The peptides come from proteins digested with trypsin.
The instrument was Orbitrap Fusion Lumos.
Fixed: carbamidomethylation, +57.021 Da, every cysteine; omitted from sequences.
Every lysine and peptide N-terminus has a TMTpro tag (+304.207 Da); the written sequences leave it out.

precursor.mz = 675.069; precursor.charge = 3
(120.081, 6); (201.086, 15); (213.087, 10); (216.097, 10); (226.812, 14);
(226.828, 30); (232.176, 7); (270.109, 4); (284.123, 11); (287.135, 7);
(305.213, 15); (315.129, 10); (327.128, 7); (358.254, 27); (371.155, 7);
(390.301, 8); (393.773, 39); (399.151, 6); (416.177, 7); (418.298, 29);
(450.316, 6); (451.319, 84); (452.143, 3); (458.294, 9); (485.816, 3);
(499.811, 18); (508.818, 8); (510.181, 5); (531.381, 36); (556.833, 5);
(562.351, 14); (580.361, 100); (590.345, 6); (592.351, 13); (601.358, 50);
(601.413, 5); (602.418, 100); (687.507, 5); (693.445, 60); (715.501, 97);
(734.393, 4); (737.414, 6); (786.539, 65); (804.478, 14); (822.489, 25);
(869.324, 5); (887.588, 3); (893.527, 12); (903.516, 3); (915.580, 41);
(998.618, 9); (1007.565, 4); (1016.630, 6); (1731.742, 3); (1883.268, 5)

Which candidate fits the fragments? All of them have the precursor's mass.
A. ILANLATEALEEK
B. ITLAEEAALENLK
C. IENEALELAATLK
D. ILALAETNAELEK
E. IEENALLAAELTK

Option D: ILALAETNAELEK. How many b and y ions does each candidate match? 7 for A, 2 for B, 2 for C, 13 for D and 2 for E.

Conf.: 99%
Interpreted peaks:
mz,ion
201.086,internal AE
216.097,internal TN
287.135,internal TNA
305.213,cleaved tag
315.129,internal NAE
390.301,a1
416.177,internal AETN
418.298,b1
451.319,y1
531.381,b2
562.351,y2-H2O
580.361,y2
602.418,b3
687.507,a4
693.445,y3
715.501,b4
786.539,b5
804.478,y4-H2O
822.489,y4
887.588,a6
893.527,y5
915.580,b6
998.618,b7-H2O
1007.565,y6
1016.630,b7